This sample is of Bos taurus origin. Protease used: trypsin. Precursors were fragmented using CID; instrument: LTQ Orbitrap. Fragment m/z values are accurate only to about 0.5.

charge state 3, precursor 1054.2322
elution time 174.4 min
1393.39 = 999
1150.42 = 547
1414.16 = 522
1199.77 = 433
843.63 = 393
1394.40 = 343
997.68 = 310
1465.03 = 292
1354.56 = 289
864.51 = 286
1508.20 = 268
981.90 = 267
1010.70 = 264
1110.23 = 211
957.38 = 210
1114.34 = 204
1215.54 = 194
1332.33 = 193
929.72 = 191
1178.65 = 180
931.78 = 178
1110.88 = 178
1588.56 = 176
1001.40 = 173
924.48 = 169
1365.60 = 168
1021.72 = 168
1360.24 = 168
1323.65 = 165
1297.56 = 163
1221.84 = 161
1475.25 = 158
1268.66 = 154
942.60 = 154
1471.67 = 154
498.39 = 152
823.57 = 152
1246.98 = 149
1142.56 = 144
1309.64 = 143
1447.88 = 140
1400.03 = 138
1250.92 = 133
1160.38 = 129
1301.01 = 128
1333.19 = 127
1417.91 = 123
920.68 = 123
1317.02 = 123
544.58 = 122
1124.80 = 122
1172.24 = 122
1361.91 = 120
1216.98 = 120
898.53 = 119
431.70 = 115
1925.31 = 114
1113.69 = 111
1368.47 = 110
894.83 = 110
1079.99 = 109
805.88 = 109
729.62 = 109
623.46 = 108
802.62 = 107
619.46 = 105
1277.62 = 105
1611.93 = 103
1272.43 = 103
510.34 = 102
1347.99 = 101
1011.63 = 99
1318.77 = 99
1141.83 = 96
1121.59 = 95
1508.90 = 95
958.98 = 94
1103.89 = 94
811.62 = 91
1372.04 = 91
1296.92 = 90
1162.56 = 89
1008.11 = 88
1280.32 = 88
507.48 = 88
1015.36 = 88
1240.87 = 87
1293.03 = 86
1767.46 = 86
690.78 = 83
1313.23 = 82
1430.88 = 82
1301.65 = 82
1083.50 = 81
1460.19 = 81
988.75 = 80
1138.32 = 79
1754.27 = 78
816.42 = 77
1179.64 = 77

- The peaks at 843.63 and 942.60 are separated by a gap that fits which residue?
  Here the gap is 98.97, a match for valine (V) with its residue mass of 99.07.

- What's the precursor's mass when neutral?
  The value is 3159.675 Da, the product of (m/z − 1.00728) and 3.

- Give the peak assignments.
  498.39 [y4], 729.62 [y6], 843.63 [y7], 864.51 [b8], 942.60 [y8], 981.90 [b18²⁺], 1001.40 [b19-H2O²⁺], 1110.23 [b21²⁺], 1142.56 [y10], 1199.77 [y11], 1216.98 [b23²⁺], 1296.92 [b24²⁺ or y24-H2O²⁺], 1332.33 [b25²⁺], 1354.56 [y25²⁺], 1400.03 [y13], 1414.16 [b26²⁺], 1508.20 [b28²⁺ or y28-H2O²⁺]

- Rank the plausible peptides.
  KIPDPEAIPPNILSYLVTGISVNC[Carbamidomethyl]AYTSK, probability 0.99

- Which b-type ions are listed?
  b8, b18, b21, b23, b25 and b26.